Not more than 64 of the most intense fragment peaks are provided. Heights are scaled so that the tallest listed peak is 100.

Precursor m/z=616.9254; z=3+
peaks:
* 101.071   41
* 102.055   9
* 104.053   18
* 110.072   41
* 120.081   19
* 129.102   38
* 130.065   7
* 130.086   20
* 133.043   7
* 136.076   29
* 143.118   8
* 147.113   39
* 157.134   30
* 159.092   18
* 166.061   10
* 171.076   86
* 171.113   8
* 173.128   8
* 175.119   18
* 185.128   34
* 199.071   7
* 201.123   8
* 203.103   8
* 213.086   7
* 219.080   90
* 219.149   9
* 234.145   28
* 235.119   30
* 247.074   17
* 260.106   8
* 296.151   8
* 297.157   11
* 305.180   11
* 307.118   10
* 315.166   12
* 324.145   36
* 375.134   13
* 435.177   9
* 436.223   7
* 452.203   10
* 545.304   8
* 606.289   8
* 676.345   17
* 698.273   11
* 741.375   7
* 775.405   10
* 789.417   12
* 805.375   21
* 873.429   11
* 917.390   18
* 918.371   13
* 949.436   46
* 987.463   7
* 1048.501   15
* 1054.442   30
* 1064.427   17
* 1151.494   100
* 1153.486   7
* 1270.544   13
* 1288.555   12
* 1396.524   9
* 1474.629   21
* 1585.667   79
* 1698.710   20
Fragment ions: {"y(1) +K": 147.113, "y(2) +S": 234.145, "y(3) +A": 305.180, "y(4) +M": 436.223, "y(8)": 917.390, "y(9) +H": 1054.442, "y(10) +P": 1151.494, "y(11) +H": 1288.555, "y(12) +W": 1474.629, "b(2) +DM": 247.074, "b(3) +Q": 375.134, "b(5) +WH": 698.273, "y(1)-H2O": 129.102, "y(1)-NH3": 130.086, "y(11)-H2O": 1270.544, "y(13)-NH3": 1585.667, "b(11)-NH3": 1396.524, "a(2)": 219.080, "internal-HP": 235.119, "internal-MQ": 260.106, "internal-WH-CO": 296.151, "internal-WH": 324.145, "internal-QWH": 452.203, "imm Q": 101.071, "imm M": 104.053, "imm H": 110.072, "imm C(cam)": 133.043, "imm Y": 136.076, "imm W": 159.092}
Peptide call: DMQWHPHGC[Carbamidomethyl]YTMASK
Match confidence: almost certain
Modifications: carbamidomethylation on C9 | Bonds covered: 10 of 14 | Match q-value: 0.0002 | Precursor neutral mass: 1847.754 Da

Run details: Sample: Danio rerio. Sample details: material: larval heads. Enzymatic digestion was performed using trypsin. MS/MS acquired on Q Exactive. The peak lists were processed by MaxQuant, which moves fragments of known charge to their 1+ m/z.